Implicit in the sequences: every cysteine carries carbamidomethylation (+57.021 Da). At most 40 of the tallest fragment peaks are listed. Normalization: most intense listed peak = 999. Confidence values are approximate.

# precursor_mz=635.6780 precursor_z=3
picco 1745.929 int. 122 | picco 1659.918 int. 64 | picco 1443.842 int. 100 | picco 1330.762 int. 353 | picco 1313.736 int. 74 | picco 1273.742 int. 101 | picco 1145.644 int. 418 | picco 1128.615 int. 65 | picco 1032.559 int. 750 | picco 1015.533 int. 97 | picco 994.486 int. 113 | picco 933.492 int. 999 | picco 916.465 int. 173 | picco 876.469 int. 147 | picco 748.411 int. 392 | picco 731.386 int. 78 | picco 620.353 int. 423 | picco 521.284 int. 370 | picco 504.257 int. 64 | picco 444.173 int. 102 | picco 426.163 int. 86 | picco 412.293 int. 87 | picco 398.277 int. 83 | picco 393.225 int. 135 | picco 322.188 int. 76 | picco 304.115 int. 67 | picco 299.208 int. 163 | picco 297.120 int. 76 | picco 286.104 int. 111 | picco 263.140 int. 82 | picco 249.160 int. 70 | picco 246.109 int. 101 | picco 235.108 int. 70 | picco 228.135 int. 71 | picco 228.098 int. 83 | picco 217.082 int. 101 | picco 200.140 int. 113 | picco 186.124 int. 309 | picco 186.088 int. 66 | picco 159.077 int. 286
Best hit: TGSSEIGKIVGQQVQARF - very strong
Monoisotopic mass: 1904.0116 Da
Matched intensity: 91%
Protein match: Putative aldehyde dehydrogenase family 7 member A1 homolog (alh-9, P46562)
Residues: 263-280
Species: Caenorhabditis elegans
Residues the ladder does not order: T1-G2, S4-E5, R17-F18
Peak identities: 933.492: y8; 1032.559: y9; 620.353: y5; 1145.644: y10; 748.411: y6; 521.284: y4; 1330.762: y12; 186.124: internal GK; 159.077: b2; 916.465: y8-NH3; 299.208: internal IGK; 876.469: y7; 393.225: y3; 200.140: internal QV-CO; 286.104: internal SSE-H2O; 444.173: b5-H2O; 246.109: b3; 217.082: internal SE; 1273.742: y11; 1443.842: y13; 1015.533: y9-NH3; 412.293: internal IGKI; 398.277: internal GKIV; 228.098: b3-H2O; 731.386: y6-NH3; 322.188: y2; 1313.736: y12-NH3; 228.135: internal QV; 304.115: internal SSE; 186.088: internal GQ; 1128.615: y10-NH3; 504.257: y4-NH3; 1659.918: y15

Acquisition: Sampled organism(s): Caenorhabditis elegans. Sample conditions: strain: syp-4::ha(ie29); gfp::cosa-1(meIs8); genotype: HA-tagged SYP-4, GFP-tagged COSA-1; material: meiotic nuclei from germline; time: young adult (48 hours after L1); medium: peptone-enriched nematode growth medium with E. coli OP50; treatment: bait: anti-HA antibody (SYP-4::HA); extract: anti-HA immunoprecipitation, in-gel digestion. Peptides were generated by digestion with chymotrypsin.